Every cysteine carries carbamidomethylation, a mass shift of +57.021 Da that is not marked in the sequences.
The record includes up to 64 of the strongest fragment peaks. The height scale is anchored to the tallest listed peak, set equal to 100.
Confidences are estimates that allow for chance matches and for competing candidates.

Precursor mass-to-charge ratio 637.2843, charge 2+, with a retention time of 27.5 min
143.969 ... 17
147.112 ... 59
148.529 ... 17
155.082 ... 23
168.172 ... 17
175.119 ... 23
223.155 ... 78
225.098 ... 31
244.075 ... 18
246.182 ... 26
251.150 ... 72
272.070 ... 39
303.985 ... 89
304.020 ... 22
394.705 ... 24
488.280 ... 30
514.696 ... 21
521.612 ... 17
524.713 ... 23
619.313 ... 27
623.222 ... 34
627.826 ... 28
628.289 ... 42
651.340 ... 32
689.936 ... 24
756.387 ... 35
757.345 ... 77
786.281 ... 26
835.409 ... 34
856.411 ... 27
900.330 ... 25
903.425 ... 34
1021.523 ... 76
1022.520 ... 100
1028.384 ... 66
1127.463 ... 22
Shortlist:
#1 [-17.0265]-QCVDHYNQVK | 99%
Theoretical neutral mass: 1272.5557 Da | Intensity explained: 37% | Bond coverage: 8 of 9 | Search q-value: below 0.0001 | Observed mass: 1272.554 Da
Peaks accounted for: y1+ +K 147.11, y2+ +V 246.18, y4+ +NQ 488.28, y5+ +Y 651.34, y6++ +H 394.71, y7+ +D 903.43, b2+ +[-17.0265]-QC 272.07, b5+ +VDH 623.22, b6+ +Y 786.28, b7+ +N 900.33, b8+ +Q 1028.38, b8++ 514.70, b9+ +V 1127.46, a2+ 244.08, precursor-H2O++ 628.29

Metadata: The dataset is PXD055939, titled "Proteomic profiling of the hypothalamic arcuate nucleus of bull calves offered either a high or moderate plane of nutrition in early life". The biological material was derived from Bos taurus. Sample details: material: hypothalamic arcuate nucleus. The protease here was trypsin. These are HCD spectra acquired on Q Exactive HF.